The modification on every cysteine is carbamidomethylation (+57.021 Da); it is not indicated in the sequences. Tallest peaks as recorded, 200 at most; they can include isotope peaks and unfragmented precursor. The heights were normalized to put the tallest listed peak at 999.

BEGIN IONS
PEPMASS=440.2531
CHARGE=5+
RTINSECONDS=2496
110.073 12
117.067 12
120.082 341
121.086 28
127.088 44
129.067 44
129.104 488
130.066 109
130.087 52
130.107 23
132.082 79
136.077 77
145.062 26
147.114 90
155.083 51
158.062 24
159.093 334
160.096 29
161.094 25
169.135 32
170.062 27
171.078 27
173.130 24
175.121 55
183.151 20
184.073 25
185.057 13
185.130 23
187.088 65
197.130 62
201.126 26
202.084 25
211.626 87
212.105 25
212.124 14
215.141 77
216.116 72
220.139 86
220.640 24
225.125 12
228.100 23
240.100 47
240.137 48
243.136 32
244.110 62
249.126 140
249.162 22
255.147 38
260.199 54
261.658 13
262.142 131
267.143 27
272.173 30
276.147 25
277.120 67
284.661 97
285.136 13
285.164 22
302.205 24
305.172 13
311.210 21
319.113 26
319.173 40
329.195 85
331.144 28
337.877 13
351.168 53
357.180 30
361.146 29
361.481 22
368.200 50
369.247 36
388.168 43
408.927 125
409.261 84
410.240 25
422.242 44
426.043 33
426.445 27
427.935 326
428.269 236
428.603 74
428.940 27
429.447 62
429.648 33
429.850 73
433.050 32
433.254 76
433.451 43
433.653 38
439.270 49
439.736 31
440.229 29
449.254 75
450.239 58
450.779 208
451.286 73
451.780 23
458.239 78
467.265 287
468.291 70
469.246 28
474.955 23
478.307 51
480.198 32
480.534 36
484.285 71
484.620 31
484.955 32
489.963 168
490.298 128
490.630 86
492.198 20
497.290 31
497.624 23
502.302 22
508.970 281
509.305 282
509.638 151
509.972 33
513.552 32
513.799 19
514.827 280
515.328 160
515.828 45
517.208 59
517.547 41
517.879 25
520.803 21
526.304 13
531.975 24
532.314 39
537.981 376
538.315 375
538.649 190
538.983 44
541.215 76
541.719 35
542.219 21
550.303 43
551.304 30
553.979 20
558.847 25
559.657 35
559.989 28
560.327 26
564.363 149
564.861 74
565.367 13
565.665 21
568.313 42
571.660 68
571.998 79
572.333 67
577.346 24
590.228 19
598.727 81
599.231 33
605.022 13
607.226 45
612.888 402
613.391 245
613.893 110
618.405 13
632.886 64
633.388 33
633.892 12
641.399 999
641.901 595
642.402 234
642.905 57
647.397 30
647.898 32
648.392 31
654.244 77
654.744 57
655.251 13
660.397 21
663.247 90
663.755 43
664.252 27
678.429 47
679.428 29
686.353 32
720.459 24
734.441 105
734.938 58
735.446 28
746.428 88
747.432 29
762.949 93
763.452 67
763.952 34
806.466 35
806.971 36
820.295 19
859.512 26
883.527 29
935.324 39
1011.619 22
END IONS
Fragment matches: 175.121 -> y1 +R, 272.173 -> y2 +P, 369.247 -> y6++, 450.779 -> y7++ +Y, 514.827 -> y8++ +K, 564.363 -> y9++ +V, 612.888 -> y10++ +P, 408.927 -> y10+++, 641.399 -> y11++ +G, 427.935 -> y11+++, 734.441 -> y12++ +W, 489.963 -> y12+++, 762.949 -> y13++ +G, 508.970 -> y13+++, 806.466 -> y14++ +S, 537.981 -> y14+++, 571.660 -> y15+++ +T, 255.147 -> y2-NH3, 720.459 -> y6-NH3, 883.527 -> y7-NH3, 1011.619 -> y8-NH3, 632.886 -> y11-NH3++, 240.100 -> b2-H2O, 368.200 -> b3-H2O, 467.265 -> b4-H2O, 568.313 -> b5-H2O, 284.661 -> b5-H2O++, 357.180 -> b7-NH3++, 117.067 -> internal-SG-CO, 127.088 -> internal-GP-CO, 145.062 -> internal-SG, 155.083 -> internal-GP, 169.135 -> internal-PV-CO, 173.130 -> internal-VT-CO, 197.130 -> internal-PV, 201.126 -> internal-VT, 216.116 -> internal-GW-CO, 244.110 -> internal-GW, 331.144 -> internal-SGW, 388.168 -> internal-SGWG, 136.077 -> imm. Y, 159.093 -> imm. W, 160.096 -> imm. W M+1, 285.164 -> b5-H2O++ M+1, 409.261 -> y10+++ M+1, 428.269 -> y11+++ M+1, 428.603 -> y11+++ M+2, 428.940 -> y11+++ M+3, 490.298 -> y12+++ M+1, 490.630 -> y12+++ M+2, 509.305 -> y13+++ M+1, 509.638 -> y13+++ M+2, 509.972 -> y13+++ M+3, 515.328 -> y8++ M+1, 515.828 -> y8++ M+2, 538.315 -> y14+++ M+1, 538.649 -> y14+++ M+2, 538.983 -> y14+++ M+3, 564.861 -> y9++ M+1, 565.367 -> y9++ M+2, 571.998 -> y15+++ M+1, 572.333 -> y15+++ M+2, 613.391 -> y10++ M+1, 613.893 -> y10++ M+2, 633.388 -> y11-NH3++ M+1, 633.892 -> y11-NH3++ M+2, 641.901 -> y11++ M+1, 642.402 -> y11++ M+2, 642.905 -> y11++ M+3, 734.938 -> y12++ M+1, 735.446 -> y12++ M+2, 763.452 -> y13++ M+1, 763.952 -> y13++ M+2, 806.971 -> y14++ M+1
Assignment: EQKVTSGWGPVKYLRPVPR [near certain]
Modifications: none; Formula: C101H161N29O26; Intensity explained: 61%; Cleavages seen: 12 of 18; Organism: Homo sapiens; Measured neutral mass: 2196.229 Da; Order taken from the database: E1-V4, L14-V17

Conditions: Sampled organism(s): Homo sapiens. Digestion protease: trypsin. Frag. method: HCD.